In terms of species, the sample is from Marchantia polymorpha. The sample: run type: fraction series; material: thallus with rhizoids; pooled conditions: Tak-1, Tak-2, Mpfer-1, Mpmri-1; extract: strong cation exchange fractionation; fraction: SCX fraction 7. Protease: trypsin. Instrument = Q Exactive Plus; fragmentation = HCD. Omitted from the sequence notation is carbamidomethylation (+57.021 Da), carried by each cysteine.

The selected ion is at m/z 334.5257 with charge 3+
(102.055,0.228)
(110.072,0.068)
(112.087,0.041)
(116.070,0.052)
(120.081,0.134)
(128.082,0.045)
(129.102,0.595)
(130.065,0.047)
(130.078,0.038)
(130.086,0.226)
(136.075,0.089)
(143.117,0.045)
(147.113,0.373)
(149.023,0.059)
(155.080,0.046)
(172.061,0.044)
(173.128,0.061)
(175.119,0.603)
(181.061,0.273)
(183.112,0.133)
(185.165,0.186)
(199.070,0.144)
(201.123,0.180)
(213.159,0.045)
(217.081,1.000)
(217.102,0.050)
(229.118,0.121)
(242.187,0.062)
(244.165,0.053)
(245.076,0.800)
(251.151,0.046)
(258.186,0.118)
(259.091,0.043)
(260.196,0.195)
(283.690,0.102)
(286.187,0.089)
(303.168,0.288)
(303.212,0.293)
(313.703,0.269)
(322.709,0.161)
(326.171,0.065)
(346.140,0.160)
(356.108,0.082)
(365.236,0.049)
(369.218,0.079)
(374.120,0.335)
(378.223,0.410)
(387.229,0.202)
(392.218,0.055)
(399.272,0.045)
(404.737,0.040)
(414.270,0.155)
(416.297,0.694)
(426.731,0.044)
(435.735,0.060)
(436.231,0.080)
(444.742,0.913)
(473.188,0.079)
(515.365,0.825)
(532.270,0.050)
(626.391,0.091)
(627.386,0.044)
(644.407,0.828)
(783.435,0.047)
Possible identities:
#1 IDEEVLKR 0.99
Elemental formula: C43H76N12O15
Precursor error: -0.0 ppm
Order not fixed by the main ion series: none
Ions assigned: 102.055 -> immonium E, 112.087 -> immonium R-NH3, 175.119 -> y1, 185.165 -> int. VL-CO, 201.123 -> a2, 213.159 -> int. VL, 217.081 -> int. DE-CO, 229.118 -> b2, 242.187 -> int. LK, 245.076 -> int. DE, 258.186 -> y4²⁺, 259.091 -> int. EE, 286.187 -> y2-NH3, 303.212 -> y2, 313.703 -> y5-H2O²⁺, 322.709 -> y5²⁺, 356.108 -> int. DEE-H2O, 374.120 -> int. DEE, 378.223 -> y6-H2O²⁺, 387.229 -> y6²⁺, 399.272 -> y3-NH3, 416.297 -> y3, 435.735 -> y7-H2O²⁺, 436.231 -> y7-NH3²⁺, 444.742 -> y7²⁺, 473.188 -> int. DEEV, 515.365 -> y4, 626.391 -> y5-H2O, 627.386 -> y5-NH3, 644.407 -> y5